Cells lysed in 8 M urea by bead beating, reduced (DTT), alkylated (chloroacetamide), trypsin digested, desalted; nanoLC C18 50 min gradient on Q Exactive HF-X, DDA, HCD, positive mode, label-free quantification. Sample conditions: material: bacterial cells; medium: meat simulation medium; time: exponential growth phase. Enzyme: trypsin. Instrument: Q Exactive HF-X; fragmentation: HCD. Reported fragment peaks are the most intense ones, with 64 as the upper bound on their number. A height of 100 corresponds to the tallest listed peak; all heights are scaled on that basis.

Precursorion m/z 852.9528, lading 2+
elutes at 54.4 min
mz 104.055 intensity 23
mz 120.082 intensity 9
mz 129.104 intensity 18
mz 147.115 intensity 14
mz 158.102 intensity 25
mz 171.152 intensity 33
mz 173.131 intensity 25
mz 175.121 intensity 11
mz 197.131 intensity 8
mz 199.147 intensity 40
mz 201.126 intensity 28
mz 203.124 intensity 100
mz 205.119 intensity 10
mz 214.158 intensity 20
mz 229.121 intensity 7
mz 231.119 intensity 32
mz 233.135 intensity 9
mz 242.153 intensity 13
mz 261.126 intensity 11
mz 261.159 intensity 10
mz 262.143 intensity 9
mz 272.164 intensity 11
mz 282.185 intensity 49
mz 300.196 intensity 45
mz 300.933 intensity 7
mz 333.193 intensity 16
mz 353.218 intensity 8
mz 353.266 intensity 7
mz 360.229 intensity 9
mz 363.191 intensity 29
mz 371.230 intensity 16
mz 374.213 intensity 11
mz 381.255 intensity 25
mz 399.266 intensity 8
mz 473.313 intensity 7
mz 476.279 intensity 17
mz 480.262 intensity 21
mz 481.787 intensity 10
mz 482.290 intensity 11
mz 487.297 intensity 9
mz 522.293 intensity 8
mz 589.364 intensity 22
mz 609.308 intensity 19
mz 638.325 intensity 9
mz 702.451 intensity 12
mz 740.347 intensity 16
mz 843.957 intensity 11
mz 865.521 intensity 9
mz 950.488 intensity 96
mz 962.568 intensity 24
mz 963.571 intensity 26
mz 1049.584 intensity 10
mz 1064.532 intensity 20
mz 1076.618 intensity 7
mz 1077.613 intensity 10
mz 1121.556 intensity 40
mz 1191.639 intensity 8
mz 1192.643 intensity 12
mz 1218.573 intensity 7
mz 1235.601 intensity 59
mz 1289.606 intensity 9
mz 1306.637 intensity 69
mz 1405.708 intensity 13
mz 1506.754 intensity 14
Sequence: VVTVANGNPLMEFGTR [confident, 99%]
Chemical formula: C74H121N21O23S; Bond coverage: 12 of 15; Stretches of unproven order: P9-L10, G14-T15
Identified fragments:
mz,ion
104.055,immonium M
120.082,immonium F
171.152,a2
173.131,int VT-CO
175.121,y1
199.147,b2
201.126,int VT
272.164,int TVA
282.185,b3-H2O
300.196,b3
333.193,y3
381.255,b4-H2O
399.266,b4
480.262,y4
609.308,y5
740.347,y6
950.488,y8
1064.532,y9
1121.556,y10
1218.573,y11-NH3
1235.601,y11
1289.606,y12-NH3
1306.637,y12
1405.708,y13
1506.754,y14